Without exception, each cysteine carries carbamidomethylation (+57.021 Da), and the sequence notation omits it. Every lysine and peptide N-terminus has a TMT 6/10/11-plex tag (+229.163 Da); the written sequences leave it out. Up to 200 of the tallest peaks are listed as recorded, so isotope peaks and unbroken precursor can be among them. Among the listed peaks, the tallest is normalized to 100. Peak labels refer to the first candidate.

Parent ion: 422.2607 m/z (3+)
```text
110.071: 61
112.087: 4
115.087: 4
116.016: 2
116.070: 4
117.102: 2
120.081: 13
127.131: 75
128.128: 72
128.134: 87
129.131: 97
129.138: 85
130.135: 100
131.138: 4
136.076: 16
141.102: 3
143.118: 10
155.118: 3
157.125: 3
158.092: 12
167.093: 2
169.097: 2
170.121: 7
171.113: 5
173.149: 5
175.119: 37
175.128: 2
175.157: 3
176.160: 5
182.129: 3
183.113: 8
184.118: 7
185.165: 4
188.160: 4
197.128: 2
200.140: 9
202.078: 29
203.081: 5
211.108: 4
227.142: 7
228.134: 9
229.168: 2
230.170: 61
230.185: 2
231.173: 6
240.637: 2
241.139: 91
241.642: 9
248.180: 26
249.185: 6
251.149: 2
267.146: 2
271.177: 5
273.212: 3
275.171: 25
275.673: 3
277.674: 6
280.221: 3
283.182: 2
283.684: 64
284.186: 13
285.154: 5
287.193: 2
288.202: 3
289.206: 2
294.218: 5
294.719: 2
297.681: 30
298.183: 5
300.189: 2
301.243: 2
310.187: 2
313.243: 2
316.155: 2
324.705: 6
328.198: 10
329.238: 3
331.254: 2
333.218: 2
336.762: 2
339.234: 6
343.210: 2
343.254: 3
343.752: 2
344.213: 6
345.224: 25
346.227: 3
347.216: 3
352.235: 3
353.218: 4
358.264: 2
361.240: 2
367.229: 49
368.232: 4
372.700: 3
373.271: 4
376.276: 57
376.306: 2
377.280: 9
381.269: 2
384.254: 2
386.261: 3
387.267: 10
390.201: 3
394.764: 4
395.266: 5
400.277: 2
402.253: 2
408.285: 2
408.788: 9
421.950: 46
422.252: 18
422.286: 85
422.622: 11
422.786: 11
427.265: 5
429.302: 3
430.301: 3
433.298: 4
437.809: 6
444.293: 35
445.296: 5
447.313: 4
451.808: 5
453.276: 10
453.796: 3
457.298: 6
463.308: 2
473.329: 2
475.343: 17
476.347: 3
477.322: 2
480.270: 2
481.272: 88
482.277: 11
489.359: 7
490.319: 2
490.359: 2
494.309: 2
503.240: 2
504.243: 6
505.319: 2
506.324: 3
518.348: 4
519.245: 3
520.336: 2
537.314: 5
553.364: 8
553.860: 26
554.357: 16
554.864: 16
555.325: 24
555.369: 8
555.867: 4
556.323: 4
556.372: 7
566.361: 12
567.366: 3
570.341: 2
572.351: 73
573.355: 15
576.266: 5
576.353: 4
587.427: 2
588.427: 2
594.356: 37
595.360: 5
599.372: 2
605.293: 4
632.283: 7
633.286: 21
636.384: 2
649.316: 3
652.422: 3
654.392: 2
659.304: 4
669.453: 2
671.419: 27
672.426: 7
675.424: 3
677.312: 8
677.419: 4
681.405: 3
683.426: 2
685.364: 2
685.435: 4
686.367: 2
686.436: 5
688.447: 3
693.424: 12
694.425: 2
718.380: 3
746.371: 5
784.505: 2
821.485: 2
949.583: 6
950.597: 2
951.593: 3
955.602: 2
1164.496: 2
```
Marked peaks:
* 130.14 = reporter
* 129.13 = reporter
* 241.14 = b2++
* 481.27 = b2+
* 128.13 = reporter
* 129.14 = reporter
* 127.13 = reporter
* 572.35 = y5+
* 128.13 = reporter
* 110.07 = immonium H
* 230.17 = whole tag
* 367.23 = b1+
* 175.12 = y1+
* 594.36 = b3+
* 444.29 = y4+
* 297.68 = b3++
* 671.42 = y6+
* 345.22 = y3+
* 555.33 = y5-NH3+
* 573.36 = y5+ 13C
* 566.36 = a3+
* 693.42 = b4+
* 158.09 = y1-NH3+
* 482.28 = b2+ 13C
* 328.20 = y3-NH3+
* 143.12 = int. GI-CO
* 453.28 = a2+
* 200.14 = int. NL-CO
* 241.64 = b2++ 13C
* 228.13 = int. NL
* 672.43 = y6+ 13C
* 231.17 = whole tag 13C
* 339.23 = a1+
* 445.30 = y4+ 13C
* 271.18 = y2-NH3+
* 285.15 = int. QVG
* 595.36 = b3+ 13C
* 427.27 = y4-NH3+
* 298.18 = b3++ 13C
* 171.11 = int. GI
* 537.31 = b8-NH3++
* 131.14 = reporter
* 112.09 = immonium R-NH3
* 368.23 = b1+ 13C
* 288.20 = y2+
* 347.22 = b4++
* 346.23 = y3+ 13C
* 567.37 = a3+ 13C
* 784.51 = y7+
* 821.49 = b5+
* 694.43 = b4+ 13C
* 300.19 = y8+++
* 654.39 = y6-NH3+
Ranking:
* HNLVQVGIR - 0.99
Modifications: only the fixed ones
Calculated mass: 1263.7614 Da
Mass error: -0.9 ppm
Explained intensity: 59%
Cleavages seen: 8 of 8

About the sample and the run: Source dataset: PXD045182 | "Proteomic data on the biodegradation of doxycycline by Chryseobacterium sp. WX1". Sample from Chryseobacterium sp. P567. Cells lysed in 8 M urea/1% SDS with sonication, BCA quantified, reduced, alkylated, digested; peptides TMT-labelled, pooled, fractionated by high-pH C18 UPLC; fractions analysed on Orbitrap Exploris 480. Experimental condition: strain: WX1; material: cells; time: 24 h; medium: doxycycline degradation medium. The peptides result from digestion with trypsin. Spectra from Orbitrap Exploris 480, fragmentation method HCD.